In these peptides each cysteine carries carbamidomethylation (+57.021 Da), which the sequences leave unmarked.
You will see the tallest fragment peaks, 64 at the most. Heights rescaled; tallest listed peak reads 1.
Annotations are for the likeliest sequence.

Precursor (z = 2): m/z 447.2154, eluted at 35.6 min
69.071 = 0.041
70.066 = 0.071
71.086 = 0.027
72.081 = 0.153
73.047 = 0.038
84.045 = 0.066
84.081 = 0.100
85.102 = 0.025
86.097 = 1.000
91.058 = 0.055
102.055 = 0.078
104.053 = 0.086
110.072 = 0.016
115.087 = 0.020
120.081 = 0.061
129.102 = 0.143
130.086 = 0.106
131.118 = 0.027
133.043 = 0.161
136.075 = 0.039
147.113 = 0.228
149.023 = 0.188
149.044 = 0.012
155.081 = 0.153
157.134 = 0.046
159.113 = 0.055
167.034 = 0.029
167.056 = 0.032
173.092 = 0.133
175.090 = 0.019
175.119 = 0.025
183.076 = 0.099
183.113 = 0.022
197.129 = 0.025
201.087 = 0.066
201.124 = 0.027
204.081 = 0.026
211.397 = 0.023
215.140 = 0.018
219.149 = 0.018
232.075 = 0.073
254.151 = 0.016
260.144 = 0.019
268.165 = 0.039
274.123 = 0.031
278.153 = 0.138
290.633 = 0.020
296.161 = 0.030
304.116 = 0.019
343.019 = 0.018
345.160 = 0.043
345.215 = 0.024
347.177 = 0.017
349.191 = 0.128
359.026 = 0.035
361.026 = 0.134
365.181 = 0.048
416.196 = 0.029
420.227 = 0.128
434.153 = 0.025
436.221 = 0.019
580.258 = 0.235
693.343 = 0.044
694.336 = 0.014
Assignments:
147.11,y1 +K
278.15,y2 +M
349.19,y3 +A
420.23,y4 +A
580.26,y5 +C
290.63,y5^2
693.34,y6 +I
347.18,y6^2
201.09,b2 +EA
129.10,y1-18
130.09,y1-17
260.14,y2-18
183.08,b2-18
296.16,b3-18
102.06,a1
173.09,a2
204.08,int. CA-28
232.08,int. CA
274.12,int. IC
345.16,int. AIC
416.20,int. AICA
434.15,int. CAAM
84.05,Imm-E-18
84.08,Imm-K-17
86.10,Imm-L/I
104.05,Imm-M
133.04,Imm-C(cam)
694.34,y6 13C
Candidates, best first:
- EAICAAMK (almost certain)
Molecular formula: C36H64N10O12S2; Precursor error: +1.8 ppm; Bonds covered: 6 of 7; Measured neutral mass: 892.416 Da; Order not shown by the fragments: E1-A2

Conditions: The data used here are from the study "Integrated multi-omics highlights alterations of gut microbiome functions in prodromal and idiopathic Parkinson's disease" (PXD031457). Sample details: organism: human gut metagenome; material: feces. Protease for the digest: trypsin. What were the spectra measured on? Q Exactive HF.